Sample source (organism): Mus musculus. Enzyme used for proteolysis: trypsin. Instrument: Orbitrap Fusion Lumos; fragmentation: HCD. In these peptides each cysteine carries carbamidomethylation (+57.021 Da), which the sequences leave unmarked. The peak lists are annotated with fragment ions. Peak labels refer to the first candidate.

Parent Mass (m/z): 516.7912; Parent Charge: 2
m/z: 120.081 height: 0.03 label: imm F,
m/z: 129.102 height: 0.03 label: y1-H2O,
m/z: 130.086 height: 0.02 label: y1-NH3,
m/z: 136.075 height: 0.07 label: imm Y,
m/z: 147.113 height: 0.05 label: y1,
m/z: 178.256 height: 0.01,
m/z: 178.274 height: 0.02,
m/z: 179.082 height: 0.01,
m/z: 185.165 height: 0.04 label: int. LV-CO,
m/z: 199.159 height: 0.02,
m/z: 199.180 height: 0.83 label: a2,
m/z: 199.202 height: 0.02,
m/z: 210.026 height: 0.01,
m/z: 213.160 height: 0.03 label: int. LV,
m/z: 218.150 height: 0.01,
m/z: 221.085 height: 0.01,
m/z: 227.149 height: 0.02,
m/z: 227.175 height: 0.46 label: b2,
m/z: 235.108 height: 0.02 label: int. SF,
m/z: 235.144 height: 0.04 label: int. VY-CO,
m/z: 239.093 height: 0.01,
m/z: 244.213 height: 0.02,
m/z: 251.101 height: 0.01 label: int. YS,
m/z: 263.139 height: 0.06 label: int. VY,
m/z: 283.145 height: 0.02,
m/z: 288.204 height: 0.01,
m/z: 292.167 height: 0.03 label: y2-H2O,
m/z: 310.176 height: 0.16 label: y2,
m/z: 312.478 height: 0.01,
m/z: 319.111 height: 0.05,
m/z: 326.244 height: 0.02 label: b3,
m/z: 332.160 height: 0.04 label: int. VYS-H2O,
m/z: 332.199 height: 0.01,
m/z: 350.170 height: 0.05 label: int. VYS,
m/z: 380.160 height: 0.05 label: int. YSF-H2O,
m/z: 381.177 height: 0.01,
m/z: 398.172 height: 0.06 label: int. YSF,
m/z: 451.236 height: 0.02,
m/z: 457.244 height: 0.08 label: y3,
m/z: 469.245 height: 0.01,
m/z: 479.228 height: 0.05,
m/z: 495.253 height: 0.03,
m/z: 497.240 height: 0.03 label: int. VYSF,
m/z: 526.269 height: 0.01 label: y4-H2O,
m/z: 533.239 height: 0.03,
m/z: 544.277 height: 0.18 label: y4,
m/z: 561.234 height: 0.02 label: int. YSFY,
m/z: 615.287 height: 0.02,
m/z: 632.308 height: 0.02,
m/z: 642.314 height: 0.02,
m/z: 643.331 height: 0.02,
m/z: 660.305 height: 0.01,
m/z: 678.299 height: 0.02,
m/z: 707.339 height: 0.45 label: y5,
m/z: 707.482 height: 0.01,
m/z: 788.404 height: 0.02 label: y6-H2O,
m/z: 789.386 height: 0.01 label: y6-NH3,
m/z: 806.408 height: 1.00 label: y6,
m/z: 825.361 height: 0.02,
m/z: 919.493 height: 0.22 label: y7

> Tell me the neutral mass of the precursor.
It is 1031.568 Da, since (m/z − 1.00728) × 2 gives that value.

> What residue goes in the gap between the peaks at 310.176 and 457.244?
Observed 147.068, residue mass 147.068, matched to phenylalanine (F).

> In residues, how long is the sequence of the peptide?
Number of residues: 8.

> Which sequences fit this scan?
LLVYSFYK
How sure: confident